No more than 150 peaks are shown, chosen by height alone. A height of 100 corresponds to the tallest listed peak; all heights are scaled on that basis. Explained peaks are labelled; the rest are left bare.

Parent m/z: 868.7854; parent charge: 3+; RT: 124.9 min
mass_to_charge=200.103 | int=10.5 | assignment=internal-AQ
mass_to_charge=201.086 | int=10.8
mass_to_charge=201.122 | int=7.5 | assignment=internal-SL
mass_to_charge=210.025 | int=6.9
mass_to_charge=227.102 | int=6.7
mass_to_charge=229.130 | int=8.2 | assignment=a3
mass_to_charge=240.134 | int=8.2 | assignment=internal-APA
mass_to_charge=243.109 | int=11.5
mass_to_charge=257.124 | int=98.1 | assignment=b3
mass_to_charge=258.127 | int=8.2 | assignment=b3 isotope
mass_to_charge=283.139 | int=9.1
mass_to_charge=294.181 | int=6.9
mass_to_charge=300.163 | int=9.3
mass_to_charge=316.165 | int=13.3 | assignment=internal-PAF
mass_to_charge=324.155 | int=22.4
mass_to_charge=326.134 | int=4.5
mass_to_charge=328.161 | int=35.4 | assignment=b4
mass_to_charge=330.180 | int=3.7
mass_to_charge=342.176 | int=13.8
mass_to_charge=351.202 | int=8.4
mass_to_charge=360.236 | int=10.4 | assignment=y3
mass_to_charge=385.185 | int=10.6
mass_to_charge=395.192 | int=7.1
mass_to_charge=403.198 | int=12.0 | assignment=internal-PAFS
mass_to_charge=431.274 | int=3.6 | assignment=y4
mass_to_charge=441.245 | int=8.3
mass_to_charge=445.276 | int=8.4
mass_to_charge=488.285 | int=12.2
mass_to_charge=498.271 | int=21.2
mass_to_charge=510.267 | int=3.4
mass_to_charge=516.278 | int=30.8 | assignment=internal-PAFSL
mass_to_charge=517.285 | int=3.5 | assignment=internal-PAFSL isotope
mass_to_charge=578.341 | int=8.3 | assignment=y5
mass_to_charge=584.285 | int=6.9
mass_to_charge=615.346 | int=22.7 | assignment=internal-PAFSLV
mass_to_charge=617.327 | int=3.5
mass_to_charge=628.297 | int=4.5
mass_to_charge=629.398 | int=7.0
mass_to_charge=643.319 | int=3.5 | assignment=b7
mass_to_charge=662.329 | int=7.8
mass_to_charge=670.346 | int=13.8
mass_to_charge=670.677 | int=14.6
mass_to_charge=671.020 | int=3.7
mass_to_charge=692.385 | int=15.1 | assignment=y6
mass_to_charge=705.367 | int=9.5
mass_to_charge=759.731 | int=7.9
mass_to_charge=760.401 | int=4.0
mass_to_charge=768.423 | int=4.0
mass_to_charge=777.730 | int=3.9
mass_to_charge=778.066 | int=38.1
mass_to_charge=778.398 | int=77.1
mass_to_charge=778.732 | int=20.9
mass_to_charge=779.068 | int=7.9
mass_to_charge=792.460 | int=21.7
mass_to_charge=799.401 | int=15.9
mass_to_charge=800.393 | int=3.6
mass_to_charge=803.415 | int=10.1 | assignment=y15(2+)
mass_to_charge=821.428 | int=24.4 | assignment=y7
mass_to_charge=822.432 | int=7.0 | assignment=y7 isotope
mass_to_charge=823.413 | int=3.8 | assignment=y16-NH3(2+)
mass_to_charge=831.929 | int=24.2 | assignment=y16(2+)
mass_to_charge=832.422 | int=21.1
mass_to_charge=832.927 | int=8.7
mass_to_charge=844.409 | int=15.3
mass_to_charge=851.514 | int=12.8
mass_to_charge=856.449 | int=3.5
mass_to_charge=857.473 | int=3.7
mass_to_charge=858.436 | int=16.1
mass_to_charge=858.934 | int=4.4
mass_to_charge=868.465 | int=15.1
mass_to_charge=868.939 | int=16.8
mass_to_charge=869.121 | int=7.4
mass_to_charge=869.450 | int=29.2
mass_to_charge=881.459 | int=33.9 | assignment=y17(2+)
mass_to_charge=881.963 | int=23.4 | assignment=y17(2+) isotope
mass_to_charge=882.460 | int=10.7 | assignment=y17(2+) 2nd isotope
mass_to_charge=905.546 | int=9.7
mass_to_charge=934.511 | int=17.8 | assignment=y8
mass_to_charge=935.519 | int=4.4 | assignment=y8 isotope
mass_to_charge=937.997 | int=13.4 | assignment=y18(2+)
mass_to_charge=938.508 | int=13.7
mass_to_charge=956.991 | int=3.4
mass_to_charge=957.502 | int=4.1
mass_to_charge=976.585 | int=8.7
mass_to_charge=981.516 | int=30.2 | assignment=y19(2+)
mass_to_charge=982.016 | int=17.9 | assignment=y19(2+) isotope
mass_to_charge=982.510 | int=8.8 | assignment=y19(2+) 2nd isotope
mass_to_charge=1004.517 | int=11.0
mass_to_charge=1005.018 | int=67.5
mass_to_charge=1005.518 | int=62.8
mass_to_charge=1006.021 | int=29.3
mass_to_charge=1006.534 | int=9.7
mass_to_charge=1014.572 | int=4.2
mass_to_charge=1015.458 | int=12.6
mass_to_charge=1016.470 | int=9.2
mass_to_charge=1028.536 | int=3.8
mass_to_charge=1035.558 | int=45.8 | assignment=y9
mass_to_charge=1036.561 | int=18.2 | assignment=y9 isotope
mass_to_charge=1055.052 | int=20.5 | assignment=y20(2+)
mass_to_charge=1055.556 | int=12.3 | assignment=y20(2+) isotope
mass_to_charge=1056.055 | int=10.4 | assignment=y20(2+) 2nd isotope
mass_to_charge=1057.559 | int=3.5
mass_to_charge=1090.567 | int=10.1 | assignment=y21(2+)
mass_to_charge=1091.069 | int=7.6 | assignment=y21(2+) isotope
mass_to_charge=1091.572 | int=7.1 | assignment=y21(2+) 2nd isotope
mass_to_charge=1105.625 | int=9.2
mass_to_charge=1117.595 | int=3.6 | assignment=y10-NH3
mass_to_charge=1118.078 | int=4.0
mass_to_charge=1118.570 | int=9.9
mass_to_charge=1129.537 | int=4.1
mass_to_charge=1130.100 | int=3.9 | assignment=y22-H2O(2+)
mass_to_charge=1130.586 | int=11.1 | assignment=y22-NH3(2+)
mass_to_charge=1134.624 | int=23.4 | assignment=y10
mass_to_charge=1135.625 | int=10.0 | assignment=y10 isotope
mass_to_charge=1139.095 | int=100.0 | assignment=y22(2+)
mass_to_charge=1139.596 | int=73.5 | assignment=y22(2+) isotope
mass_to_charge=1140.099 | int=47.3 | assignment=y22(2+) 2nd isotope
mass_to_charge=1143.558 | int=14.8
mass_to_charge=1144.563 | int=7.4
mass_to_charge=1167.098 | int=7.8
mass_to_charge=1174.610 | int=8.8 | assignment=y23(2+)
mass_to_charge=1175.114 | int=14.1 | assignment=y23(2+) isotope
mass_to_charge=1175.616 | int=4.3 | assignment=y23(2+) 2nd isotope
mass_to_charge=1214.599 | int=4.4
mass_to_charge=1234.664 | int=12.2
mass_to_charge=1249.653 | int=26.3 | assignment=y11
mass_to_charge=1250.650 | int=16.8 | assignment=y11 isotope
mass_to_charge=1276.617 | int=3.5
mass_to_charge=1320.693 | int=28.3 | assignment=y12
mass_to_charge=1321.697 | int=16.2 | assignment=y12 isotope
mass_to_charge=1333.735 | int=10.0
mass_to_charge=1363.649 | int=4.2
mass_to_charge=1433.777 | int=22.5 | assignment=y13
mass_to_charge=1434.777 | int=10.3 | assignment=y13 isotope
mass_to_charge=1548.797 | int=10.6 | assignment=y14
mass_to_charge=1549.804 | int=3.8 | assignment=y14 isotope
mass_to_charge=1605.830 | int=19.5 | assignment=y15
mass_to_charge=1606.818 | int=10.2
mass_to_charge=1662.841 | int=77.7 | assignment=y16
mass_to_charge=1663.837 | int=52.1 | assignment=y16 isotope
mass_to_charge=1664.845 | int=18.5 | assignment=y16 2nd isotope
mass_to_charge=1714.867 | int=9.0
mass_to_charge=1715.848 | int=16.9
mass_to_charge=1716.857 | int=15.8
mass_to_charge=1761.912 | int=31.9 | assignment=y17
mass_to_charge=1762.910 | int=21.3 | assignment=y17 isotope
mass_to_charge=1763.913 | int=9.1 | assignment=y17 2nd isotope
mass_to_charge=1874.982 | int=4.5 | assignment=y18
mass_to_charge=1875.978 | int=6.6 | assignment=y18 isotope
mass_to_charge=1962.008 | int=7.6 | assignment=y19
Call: GAQAPAFSLVGGDLADVTLENFAGKR - secure, 99%
Calculated mass: 2603.3344 Da | Bonds covered: 21 of 25 | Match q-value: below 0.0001 | Protein match: Thiol peroxidase (tpx, P57668) | Residues the ladder does not order: G1-Q3, G24-R26

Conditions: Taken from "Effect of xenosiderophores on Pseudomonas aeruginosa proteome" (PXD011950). Sample source (organism): Pseudomonas aeruginosa PAO1. Sample details: strain: PAO1; material: cell lysate; medium: iron-starvation medium. Proteolytic enzyme: trypsin. Instrument: Q Exactive.